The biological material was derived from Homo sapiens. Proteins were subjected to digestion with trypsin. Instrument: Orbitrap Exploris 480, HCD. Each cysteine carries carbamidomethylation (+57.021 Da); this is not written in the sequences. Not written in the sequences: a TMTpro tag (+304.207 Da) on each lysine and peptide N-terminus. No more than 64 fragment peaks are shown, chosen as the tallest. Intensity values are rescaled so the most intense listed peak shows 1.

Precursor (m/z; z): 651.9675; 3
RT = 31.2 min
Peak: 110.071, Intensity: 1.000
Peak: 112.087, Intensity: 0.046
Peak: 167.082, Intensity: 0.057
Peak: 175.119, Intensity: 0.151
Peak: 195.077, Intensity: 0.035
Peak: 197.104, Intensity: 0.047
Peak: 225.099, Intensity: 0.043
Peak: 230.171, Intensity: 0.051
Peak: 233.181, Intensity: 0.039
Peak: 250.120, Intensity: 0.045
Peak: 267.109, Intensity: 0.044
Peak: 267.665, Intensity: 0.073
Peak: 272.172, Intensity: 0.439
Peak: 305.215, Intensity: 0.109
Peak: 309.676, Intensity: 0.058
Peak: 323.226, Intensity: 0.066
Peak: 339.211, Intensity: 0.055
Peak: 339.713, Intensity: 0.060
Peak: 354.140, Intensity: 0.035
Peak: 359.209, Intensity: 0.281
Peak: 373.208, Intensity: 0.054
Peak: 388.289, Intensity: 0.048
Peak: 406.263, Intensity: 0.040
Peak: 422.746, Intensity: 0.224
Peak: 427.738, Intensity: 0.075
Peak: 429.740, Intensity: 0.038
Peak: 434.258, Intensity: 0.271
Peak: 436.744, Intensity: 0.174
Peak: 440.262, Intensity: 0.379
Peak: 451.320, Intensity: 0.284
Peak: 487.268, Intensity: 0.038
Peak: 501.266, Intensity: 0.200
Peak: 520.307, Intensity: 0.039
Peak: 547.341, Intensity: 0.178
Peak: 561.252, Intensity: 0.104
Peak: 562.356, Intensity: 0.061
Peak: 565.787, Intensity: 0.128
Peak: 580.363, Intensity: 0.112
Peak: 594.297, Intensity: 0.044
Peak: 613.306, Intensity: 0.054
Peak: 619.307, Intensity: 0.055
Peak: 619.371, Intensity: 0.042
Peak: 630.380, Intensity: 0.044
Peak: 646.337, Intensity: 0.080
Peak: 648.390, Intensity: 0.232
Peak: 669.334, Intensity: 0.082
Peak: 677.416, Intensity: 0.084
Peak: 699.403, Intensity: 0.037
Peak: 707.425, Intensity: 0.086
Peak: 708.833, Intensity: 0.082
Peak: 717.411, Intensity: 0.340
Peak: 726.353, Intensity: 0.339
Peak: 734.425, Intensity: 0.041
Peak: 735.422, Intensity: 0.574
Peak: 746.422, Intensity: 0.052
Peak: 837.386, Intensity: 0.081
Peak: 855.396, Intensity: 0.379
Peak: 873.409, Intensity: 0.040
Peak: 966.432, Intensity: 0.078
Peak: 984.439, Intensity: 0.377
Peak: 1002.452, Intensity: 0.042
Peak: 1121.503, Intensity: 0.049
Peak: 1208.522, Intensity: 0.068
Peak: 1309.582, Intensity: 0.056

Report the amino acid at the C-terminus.
It is arginine (R).

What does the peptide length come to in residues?
15 residues long.

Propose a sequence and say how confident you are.
EITSHEEGGGDVS(ph)PR [high]

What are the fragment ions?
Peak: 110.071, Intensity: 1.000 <immonium H>
Peak: 112.087, Intensity: 0.046 <immonium R-NH3>
Peak: 167.082, Intensity: 0.057 <?>
Peak: 175.119, Intensity: 0.151 <y1>
Peak: 195.077, Intensity: 0.035 <?>
Peak: 197.104, Intensity: 0.047 <SH-CO internal>
Peak: 225.099, Intensity: 0.043 <SH internal>
Peak: 230.171, Intensity: 0.051 <?>
Peak: 233.181, Intensity: 0.039 <?>
Peak: 250.120, Intensity: 0.045 <?>
Peak: 267.109, Intensity: 0.044 <HE internal>
Peak: 267.665, Intensity: 0.073 <?>
Peak: 272.172, Intensity: 0.439 <y2>
Peak: 305.215, Intensity: 0.109 <cleaved tag>
Peak: 309.676, Intensity: 0.058 <?>
Peak: 323.226, Intensity: 0.066 <?>
Peak: 339.211, Intensity: 0.055 <?>
Peak: 339.713, Intensity: 0.060 <?>
Peak: 354.140, Intensity: 0.035 <SHE internal>
Peak: 359.209, Intensity: 0.281 <?>
Peak: 373.208, Intensity: 0.054 <?>
Peak: 388.289, Intensity: 0.048 <?>
Peak: 406.263, Intensity: 0.040 <a1>
Peak: 422.746, Intensity: 0.224 <?>
Peak: 427.738, Intensity: 0.075 <b5-H2O++>
Peak: 429.740, Intensity: 0.038 <?>
Peak: 434.258, Intensity: 0.271 <b1>
Peak: 436.744, Intensity: 0.174 <b5++>
Peak: 440.262, Intensity: 0.379 <y4-H3PO4>
Peak: 451.320, Intensity: 0.284 <?>
Peak: 487.268, Intensity: 0.038 <?>
Peak: 501.266, Intensity: 0.200 <b6++>
Peak: 520.307, Intensity: 0.039 <?>
Peak: 547.341, Intensity: 0.178 <b2>
Peak: 561.252, Intensity: 0.104 <y11-H3PO4++>
Peak: 562.356, Intensity: 0.061 <?>
Peak: 565.787, Intensity: 0.128 <b7++>
Peak: 580.363, Intensity: 0.112 <?>
Peak: 594.297, Intensity: 0.044 <b8++>
Peak: 613.306, Intensity: 0.054 <?>
Peak: 619.307, Intensity: 0.055 <prec-H3PO4+++>
Peak: 619.371, Intensity: 0.042 <?>
Peak: 630.380, Intensity: 0.044 <b3-H2O>
Peak: 646.337, Intensity: 0.080 <?>
Peak: 648.390, Intensity: 0.232 <b3>
Peak: 669.334, Intensity: 0.082 <y7-H3PO4>
Peak: 677.416, Intensity: 0.084 <?>
Peak: 699.403, Intensity: 0.037 <?>
Peak: 707.425, Intensity: 0.086 <a4>
Peak: 708.833, Intensity: 0.082 <b11++>
Peak: 717.411, Intensity: 0.340 <b4-H2O>
Peak: 726.353, Intensity: 0.339 <y8-H3PO4>
Peak: 734.425, Intensity: 0.041 <?>
Peak: 735.422, Intensity: 0.574 <b4>
Peak: 746.422, Intensity: 0.052 <?>
Peak: 837.386, Intensity: 0.081 <?>
Peak: 855.396, Intensity: 0.379 <y9-H3PO4>
Peak: 873.409, Intensity: 0.040 <?>
Peak: 966.432, Intensity: 0.078 <?>
Peak: 984.439, Intensity: 0.377 <y10-H3PO4>
Peak: 1002.452, Intensity: 0.042 <?>
Peak: 1121.503, Intensity: 0.049 <y11-H3PO4>
Peak: 1208.522, Intensity: 0.068 <y12-H3PO4>
Peak: 1309.582, Intensity: 0.056 <y13-H3PO4>

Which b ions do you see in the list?
b1, b2, b3, b4, b5, b6, b7, b8 and b11.

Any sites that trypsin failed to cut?
Missed cleavages: none.